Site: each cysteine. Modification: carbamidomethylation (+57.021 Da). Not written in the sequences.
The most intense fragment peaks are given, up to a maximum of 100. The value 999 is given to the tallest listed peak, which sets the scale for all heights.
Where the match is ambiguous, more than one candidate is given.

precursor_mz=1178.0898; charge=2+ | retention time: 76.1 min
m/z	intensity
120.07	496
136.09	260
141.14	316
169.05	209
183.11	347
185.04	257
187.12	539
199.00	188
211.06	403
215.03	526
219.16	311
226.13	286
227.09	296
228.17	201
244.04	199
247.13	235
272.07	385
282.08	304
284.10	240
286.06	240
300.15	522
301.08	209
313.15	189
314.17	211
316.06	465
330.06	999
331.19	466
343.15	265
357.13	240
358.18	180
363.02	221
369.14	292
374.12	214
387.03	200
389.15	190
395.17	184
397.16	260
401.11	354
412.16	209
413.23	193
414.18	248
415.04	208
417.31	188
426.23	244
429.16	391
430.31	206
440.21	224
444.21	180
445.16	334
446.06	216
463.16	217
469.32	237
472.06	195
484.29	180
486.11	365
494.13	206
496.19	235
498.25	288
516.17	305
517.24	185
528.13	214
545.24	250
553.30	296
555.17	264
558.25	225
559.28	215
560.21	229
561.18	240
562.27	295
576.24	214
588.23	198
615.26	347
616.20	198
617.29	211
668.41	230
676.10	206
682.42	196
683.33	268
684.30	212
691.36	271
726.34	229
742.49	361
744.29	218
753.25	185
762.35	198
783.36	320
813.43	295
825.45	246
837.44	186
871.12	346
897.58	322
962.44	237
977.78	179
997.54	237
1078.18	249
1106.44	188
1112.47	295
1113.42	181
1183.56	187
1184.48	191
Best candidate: DVDVGEPIAYIADVDDDLATIK(+8) [99%]
Mods: a heavy SILAC label on K22
Mass error: +1.3 ppm
Matched intensity: 25%
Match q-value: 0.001
Protein match: Pyruvate dehydrogenase complex protein X component, mitochondrial (PDX1, P16451)
Measured neutral mass: 2354.165 Da
Stretches of unproven order: D1-V2, P7-I8, A9-I11, V14-D15, T20-K22
Peak assignments: imm Y 136.09 | a2 187.12 | b2 215.03 | b3 330.06 | y3 369.14 | a4 401.11 | b4 429.16 | y4 440.21 | b5 486.11 | y5 553.30 | b6 615.26 | y6 668.41 | y7 783.36 | b8 825.45 | y16^2 871.12 | y9 997.54 | y10 1112.47 | y10+i 1113.42 | y11 1183.56

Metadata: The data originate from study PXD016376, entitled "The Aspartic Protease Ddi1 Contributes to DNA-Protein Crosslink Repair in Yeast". The analysed material came from Saccharomyces cerevisiae. Experimental condition: material: chromatin fraction. The peptides come from proteins digested with trypsin. How were the spectra acquired? On Orbitrap Fusion, using HCD. Fragment m/z values are accurate only to about 0.5.